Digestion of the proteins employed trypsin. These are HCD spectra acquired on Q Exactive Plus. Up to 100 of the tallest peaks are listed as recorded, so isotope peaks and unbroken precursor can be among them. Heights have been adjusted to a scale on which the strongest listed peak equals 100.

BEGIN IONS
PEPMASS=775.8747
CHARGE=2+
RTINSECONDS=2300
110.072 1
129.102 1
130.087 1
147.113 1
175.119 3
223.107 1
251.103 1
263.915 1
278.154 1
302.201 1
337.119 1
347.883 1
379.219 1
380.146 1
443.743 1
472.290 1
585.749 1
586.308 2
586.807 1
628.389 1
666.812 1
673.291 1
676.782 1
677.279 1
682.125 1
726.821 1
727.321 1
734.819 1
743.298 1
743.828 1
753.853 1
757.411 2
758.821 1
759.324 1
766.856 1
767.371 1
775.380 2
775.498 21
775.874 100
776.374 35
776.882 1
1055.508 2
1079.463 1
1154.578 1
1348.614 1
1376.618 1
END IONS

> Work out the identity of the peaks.
175.119 = y1, 472.290 = y4, 628.389 = y5, 379.219 = y6²⁺, 443.743 = y7²⁺, 586.308 = y10²⁺, 251.103 = b2, 380.146 = b3, 1079.463 = b9, 1055.508 = y9-NH3, 1154.578 = y10-NH3, 223.107 = a2, 767.371 = prec-NH3²⁺, 775.874 = prec²⁺, 586.807 = y10²⁺ 13C, 776.374 = prec²⁺ 13C, 776.882 = prec²⁺ 13C2

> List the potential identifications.
SYEVGEEERPTVR
Est. probability: 99%